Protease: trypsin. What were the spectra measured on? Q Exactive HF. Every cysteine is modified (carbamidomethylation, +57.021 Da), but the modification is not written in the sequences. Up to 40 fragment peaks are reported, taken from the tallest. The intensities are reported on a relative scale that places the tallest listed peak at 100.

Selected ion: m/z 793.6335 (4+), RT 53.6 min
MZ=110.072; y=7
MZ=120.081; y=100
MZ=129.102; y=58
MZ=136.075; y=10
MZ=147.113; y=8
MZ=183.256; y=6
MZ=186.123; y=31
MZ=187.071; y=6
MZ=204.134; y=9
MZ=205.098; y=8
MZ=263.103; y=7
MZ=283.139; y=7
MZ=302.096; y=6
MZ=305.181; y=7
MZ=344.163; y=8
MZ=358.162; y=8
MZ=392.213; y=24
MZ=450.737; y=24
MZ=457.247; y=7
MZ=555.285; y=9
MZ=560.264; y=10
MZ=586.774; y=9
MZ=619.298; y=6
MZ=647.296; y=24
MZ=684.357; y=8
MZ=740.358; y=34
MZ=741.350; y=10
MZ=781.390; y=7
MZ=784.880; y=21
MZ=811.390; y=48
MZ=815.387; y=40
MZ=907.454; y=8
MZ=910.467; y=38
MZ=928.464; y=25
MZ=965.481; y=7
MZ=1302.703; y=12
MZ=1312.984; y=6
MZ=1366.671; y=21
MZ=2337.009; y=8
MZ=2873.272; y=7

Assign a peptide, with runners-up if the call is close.
1) FGAFHSPALEDADFDGKPM(+15.99)VLVAGQYSTGK 99%

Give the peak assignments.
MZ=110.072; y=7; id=imm(H)
MZ=120.081; y=100; id=imm(F)
MZ=129.102; y=58; id=y1-H2O
MZ=136.075; y=10; id=imm(Y)
MZ=147.113; y=8; id=y1
MZ=183.256; y=6; id=?
MZ=186.123; y=31; id=y2-H2O
MZ=187.071; y=6; id=internal DA
MZ=204.134; y=9; id=y2
MZ=205.098; y=8; id=b2
MZ=263.103; y=7; id=internal DF
MZ=283.139; y=7; id=?
MZ=302.096; y=6; id=internal DAD
MZ=305.181; y=7; id=y3
MZ=344.163; y=8; id=internal PM(+15.99)V
MZ=358.162; y=8; id=internal LED
MZ=392.213; y=24; id=y4
MZ=450.737; y=24; id=?
MZ=457.247; y=7; id=internal PM(+15.99)VL
MZ=555.285; y=9; id=y5
MZ=560.264; y=10; id=b5
MZ=586.774; y=9; id=b11^2
MZ=619.298; y=6; id=a6
MZ=647.296; y=24; id=b6
MZ=684.357; y=8; id=?
MZ=740.358; y=34; id=y7
MZ=741.350; y=10; id=?
MZ=781.390; y=7; id=?
MZ=784.880; y=21; id=?
MZ=811.390; y=48; id=y8
MZ=815.387; y=40; id=b8
MZ=907.454; y=8; id=y17^2
MZ=910.467; y=38; id=y9
MZ=928.464; y=25; id=b9
MZ=965.481; y=7; id=?
MZ=1302.703; y=12; id=y13-CH4SO
MZ=1312.984; y=6; id=?
MZ=1366.671; y=21; id=y26-NH3^2
MZ=2337.009; y=8; id=?
MZ=2873.272; y=7; id=?